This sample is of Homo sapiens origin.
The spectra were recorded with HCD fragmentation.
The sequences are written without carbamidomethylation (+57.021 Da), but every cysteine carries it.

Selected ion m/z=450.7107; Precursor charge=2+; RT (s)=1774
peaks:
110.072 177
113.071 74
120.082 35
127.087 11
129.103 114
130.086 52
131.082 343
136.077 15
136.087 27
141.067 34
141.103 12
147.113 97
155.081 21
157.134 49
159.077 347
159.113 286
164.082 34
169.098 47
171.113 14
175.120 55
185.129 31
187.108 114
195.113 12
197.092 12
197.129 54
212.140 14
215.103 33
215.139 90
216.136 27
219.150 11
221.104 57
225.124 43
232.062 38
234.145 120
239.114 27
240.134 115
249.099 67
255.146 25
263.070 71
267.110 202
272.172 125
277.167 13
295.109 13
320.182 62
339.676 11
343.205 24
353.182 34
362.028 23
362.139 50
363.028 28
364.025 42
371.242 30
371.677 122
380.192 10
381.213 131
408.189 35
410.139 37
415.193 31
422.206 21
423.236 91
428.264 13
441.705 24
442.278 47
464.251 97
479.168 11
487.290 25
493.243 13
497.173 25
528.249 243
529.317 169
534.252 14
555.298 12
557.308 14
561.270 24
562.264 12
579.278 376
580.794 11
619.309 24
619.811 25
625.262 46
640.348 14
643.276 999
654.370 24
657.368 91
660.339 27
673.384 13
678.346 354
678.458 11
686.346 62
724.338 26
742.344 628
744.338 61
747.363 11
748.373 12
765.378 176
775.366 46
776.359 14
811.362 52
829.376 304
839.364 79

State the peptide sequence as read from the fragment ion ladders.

The neutral mass calculated from the precursor m/z 450.7107 and charge 2+ is 899.407 Da.

We read the y series from the C-terminus, starting from water plus a proton (19.018):
y1 147.113: +128.095 = K
y2 234.145: +87.032 = S
y3 381.213: +147.068 = F
y4 528.249: +147.036 = M(+15.99)
y5 643.276: +115.027 = D
y6 742.344: +99.068 = V
y7 829.376: +87.032 = S
Whole peptide (MH+) minus the last y ion: 71.04 = A

Match: ASVDM[Oxidation]FSK, calculated mass 899.406 Da.

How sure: 99%
Ion assignments: imm. F at 120.082, y1-H2O+ at 129.103, y1-NH3+ at 130.086, a2+ at 131.082, b2-H2O+ at 141.067, y1+ at 147.113, b2+ at 159.077, SV-CO internal at 159.113, SV-H2O internal at 169.098, SV internal at 187.108, VD internal at 215.103, y2-H2O+ at 216.136, y2+ at 234.145, b3-H2O+ at 240.134, DM[Oxidation] internal at 263.070, M[Oxidation]F internal at 295.109, y6-CH4SO++ at 339.676, VDM[Oxidation] internal at 362.139, y6++ at 371.677, y3+ at 381.213, DM[Oxidation]F internal at 410.139, y7++ at 415.193, precursor-H2O++ at 441.705, y4-CH4SO+ at 464.251, DM[Oxidation]FS internal at 497.173, y4+ at 528.249, y5-CH4SO+ at 579.278, y5-H2O+ at 625.262, y5+ at 643.276, y6-CH4SO+ at 678.346, y6-H2O+ at 724.338, y6+ at 742.344, y7-CH4SO+ at 765.378, y7-H2O+ at 811.362, y7+ at 829.376